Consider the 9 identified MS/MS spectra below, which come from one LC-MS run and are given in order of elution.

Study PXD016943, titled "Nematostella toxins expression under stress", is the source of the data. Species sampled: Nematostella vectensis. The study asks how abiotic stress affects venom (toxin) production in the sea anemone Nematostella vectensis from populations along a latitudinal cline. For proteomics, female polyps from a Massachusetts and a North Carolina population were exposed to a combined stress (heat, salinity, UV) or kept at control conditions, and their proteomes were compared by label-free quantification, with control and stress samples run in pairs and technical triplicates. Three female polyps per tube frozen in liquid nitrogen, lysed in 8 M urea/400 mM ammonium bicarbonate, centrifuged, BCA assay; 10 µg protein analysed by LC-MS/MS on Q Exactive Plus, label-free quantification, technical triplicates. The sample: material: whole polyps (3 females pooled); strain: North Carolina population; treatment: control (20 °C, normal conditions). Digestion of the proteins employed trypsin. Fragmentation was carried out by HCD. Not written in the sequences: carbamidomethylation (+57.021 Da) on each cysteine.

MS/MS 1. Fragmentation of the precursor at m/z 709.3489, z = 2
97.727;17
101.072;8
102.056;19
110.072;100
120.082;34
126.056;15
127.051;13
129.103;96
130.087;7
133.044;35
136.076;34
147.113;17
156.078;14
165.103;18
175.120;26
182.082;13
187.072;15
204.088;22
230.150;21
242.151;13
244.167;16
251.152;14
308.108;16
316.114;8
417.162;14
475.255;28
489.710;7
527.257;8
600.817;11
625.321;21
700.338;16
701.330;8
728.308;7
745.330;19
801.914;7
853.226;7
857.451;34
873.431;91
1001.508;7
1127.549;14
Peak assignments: 129.103 (y_1-H2O); 873.431 (y_8); 133.044 (immonium C(cam)); 120.082 (immonium F); 102.056 (immonium E); 147.113 (y_1); 700.338 (precursor-H2O++); 187.072 (b_2); 417.162 (b_4); 316.114 (b_3); 130.087 (y_1-NH3)
Peptide: ADETKPPAFGPCK
Reliability: high
Calculated monoisotopic mass: 1416.6708 Da | Matched intensity: 40% | Taxon: Nematostella vectensis

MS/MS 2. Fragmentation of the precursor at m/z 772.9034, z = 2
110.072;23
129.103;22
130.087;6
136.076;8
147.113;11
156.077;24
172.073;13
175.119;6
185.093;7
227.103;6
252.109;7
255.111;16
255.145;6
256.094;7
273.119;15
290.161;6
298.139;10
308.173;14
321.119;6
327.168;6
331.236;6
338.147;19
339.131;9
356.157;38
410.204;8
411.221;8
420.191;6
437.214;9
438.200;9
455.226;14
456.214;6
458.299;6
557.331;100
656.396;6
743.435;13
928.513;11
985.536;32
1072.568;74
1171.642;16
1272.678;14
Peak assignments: 557.331 (y_5); 1072.568 (y_11); 356.157 (b_4-H2O); 985.536 (y_10); 129.103 (y_1-H2O); 1171.642 (y_12); 255.111 (b_3-H2O); 273.119 (b_3); 455.226 (b_5-H2O); 1272.678 (y_13); 172.073 (b_2); 743.435 (y_7); 928.513 (y_9); 147.113 (y_1); 298.139 (int PEA); 256.094 (b_3-NH3); 656.396 (y_6); 130.087 (y_1-NH3); 456.214 (b_5-NH3); 331.236 (y_3); 227.103 (int PE)
Peptide: NGTTVSGGQSVPEAIK
Reliability: very high
Calculated monoisotopic mass: 1543.7842 Da | Matched intensity: 70% | Taxon: Nematostella vectensis

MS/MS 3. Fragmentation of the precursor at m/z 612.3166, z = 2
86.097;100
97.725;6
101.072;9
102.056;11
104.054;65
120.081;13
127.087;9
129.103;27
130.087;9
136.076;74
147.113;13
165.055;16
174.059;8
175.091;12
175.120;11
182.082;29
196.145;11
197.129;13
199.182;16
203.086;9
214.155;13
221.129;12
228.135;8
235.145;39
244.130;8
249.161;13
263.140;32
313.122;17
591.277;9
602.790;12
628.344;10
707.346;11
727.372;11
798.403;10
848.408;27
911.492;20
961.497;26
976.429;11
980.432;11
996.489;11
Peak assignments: 86.097 (immonium L/I); 136.076 (immonium Y); 235.145 (a_2); 263.140 (b_2); 848.408 (y_9); 129.103 (y_1-H2O); 961.497 (y_10); 147.113 (y_1); 591.277 (y_6); 130.087 (y_1-NH3)
Peptide: VYIGSLGDNASK
Reliability: high
Calculated monoisotopic mass: 1222.6194 Da | Matched intensity: 46% | Taxon: Nematostella vectensis

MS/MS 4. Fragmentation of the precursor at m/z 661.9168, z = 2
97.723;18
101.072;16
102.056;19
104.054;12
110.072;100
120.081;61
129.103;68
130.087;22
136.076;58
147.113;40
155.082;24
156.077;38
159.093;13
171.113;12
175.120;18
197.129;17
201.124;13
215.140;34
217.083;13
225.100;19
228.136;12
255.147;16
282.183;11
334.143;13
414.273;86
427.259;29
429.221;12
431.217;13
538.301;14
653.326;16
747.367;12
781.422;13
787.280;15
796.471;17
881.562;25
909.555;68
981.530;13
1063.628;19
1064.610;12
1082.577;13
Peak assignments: 414.273 (y_4); 129.103 (y_1-H2O); 909.555 (b_8); 147.113 (y_1); 881.562 (a_8); 130.087 (y_1-NH3); 1063.628 (b_10); 796.471 (b_7); 101.072 (immonium Q)
Peptide: LLRDQGIIPGIK
Reliability: high
Calculated monoisotopic mass: 1321.8082 Da | Matched intensity: 35% | Taxon: Nematostella vectensis

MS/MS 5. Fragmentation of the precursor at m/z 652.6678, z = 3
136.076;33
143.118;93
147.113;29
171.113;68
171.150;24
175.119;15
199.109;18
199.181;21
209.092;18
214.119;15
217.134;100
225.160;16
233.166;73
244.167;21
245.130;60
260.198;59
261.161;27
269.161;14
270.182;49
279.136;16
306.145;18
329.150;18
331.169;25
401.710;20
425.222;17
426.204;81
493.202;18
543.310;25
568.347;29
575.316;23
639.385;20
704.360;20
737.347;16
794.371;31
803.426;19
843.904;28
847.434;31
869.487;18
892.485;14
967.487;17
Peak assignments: 143.118 (a_2); 171.113 (b_2); 260.198 (y_2); 270.182 (b_3); 136.076 (immonium Y); 794.371 (y_14++); 147.113 (y_1); 843.904 (y_15++); 543.310 (y_5); 967.487 (y_9); 737.347 (y_13++)
Peptide: GLVVNYDEVSHAEPADIK
Reliability: high
Calculated monoisotopic mass: 1954.9636 Da | Matched intensity: 36% | Taxon: Nematostella vectensis

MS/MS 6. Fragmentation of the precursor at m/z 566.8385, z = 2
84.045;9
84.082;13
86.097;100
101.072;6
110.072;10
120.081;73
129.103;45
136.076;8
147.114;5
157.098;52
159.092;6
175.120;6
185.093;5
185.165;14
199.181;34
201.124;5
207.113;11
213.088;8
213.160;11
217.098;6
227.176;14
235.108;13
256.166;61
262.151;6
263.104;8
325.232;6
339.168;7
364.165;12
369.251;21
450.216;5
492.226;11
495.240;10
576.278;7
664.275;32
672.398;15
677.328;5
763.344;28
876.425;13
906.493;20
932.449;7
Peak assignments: 86.097 (immonium L/I); 120.081 (immonium F); 129.103 (y_1-H2O); 199.181 (a_2); 906.493 (y_8); 672.398 (y_6); 227.176 (b_2); 84.082 (immonium K-NH3); 84.045 (immonium E-H2O); 147.114 (y_1)
Peptide: LLSFPSVIEK
Reliability: high
Calculated monoisotopic mass: 1131.6540 Da | Matched intensity: 45% | Taxon: Nematostella vectensis

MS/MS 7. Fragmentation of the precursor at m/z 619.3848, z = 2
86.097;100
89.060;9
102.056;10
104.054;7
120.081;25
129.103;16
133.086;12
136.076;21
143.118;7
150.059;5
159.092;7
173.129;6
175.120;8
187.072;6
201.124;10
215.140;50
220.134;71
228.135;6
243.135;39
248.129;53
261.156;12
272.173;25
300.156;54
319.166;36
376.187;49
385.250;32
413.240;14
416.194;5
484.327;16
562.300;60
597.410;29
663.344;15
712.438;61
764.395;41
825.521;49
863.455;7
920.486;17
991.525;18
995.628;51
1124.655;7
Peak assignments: 86.097 (immonium L/I); 712.438 (y_6); 300.156 (b_3); 995.628 (y_9); 215.140 (a_2); 825.521 (y_7); 243.135 (b_2); 597.410 (y_5); 272.173 (y_2); 484.327 (y_4); 413.240 (b_4); 102.056 (immonium E); 175.120 (y_1); 187.072 (int EG)
Peptide: LEGLIDLVIPR
Reliability: very high
Calculated monoisotopic mass: 1236.7442 Da | Matched intensity: 48% | Taxon: Nematostella vectensis

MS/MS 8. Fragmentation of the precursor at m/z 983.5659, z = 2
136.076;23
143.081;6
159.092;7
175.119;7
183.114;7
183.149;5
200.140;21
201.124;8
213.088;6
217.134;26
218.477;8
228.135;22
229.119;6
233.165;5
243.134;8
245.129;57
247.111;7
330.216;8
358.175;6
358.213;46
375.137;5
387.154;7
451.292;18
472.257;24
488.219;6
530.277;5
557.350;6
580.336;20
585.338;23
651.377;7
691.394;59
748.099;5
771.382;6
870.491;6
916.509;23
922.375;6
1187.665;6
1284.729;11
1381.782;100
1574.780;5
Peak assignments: 1381.782 (y_13); 691.394 (y_13++); 245.129 (int PF); 358.213 (int IPF); 217.134 (int PF-CO); 472.257 (b_4); 916.509 (y_8); 585.338 (b_5); 228.135 (b_2); 200.140 (a_2); 1284.729 (y_12); 201.124 (int LD-CO); 557.350 (a_5); 229.119 (int LD); 1187.665 (y_11)
Peptide: NIPFLPPGITPPLLDFSK
Reliability: high
Calculated monoisotopic mass: 1965.0975 Da | Matched intensity: 69% | Taxon: Nematostella vectensis

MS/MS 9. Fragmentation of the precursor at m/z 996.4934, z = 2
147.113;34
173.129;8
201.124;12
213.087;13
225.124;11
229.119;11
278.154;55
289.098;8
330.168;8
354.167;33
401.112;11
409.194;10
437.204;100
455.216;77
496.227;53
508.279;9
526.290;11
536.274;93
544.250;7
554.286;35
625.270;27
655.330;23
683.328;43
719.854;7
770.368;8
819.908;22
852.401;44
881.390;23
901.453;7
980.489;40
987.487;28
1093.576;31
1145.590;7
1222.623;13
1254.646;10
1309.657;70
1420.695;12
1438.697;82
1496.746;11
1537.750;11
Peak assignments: 437.204 (b_4-H2O); 536.274 (b_5-H2O); 1438.697 (y_12); 455.216 (b_4); 1309.657 (y_11); 278.154 (y_2); 496.227 (y_4); 852.401 (y_7); 683.328 (b_6); 980.489 (y_8); 554.286 (b_5); 147.113 (y_1); 354.167 (b_3); 1093.576 (y_9); 987.487 (precursor-H2O++); 625.270 (y_5); 881.390 (b_8-H2O); 655.330 (y_11++); 819.908 (y_14++); 1222.623 (y_10); 201.124 (int TV); 1420.695 (y_12-H2O); 1496.746 (b_13); 1537.750 (y_13); 526.290 (a_5); 225.124 (b_2); 229.119 (int VE); 409.194 (y_3); 173.129 (int TV-CO); 330.168 (int ETV); 770.368 (b_7); 719.854 (y_12++)
Peptide: (pyro)-QLETVESELKNLESMMK
Reliability: very high
Calculated monoisotopic mass: 1990.9591 Da | Matched intensity: 93% | Taxon: Nematostella vectensis